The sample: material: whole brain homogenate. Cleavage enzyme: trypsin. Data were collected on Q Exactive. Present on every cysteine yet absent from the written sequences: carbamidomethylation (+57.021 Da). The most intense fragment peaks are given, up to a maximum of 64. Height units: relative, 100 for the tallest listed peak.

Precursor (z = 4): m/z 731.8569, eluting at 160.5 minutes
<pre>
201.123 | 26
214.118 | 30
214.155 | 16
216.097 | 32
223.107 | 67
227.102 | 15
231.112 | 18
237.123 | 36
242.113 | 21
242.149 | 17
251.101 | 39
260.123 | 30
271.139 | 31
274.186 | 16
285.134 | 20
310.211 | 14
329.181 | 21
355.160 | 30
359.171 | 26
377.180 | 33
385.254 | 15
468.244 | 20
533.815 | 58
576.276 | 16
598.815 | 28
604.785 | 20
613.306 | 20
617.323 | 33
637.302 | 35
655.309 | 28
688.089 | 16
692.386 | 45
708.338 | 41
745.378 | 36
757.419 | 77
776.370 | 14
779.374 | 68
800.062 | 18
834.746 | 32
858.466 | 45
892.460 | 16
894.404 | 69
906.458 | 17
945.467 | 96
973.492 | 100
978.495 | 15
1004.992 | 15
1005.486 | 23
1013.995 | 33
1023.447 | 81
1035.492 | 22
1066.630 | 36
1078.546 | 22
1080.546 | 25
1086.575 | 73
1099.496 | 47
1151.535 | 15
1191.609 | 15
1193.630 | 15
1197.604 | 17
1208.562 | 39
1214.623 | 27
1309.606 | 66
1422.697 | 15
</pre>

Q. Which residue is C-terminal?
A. Residue: arginine (R).

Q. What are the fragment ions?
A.
b3-18 242.113
b3 260.123
int SQL 329.181
int PEQ 355.160
int PEQL 468.244
y10^2 576.276
y11^2 604.785
y5 637.302
y12^2 655.309
y6 708.338
y7 779.374
y22^3 834.746
y8 894.404
y17^2 945.467
y18-18^2 1004.992
y18-17^2 1005.486
y18^2 1013.995
y9 1023.447
b9 1035.492
y10 1151.535
y11 1208.562
y12 1309.606
y13 1422.697

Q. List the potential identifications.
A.
- TGTYSQLFHPEQLITGKEDAANNYAR - near certain, 99%

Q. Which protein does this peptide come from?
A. Tubulin, alpha 2 isoform X1 (tuba2, A0AC58GPU6), residues 89 to 114.

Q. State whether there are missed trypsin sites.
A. 1; cleavage was missed after K17.

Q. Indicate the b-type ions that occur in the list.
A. b3 and b9.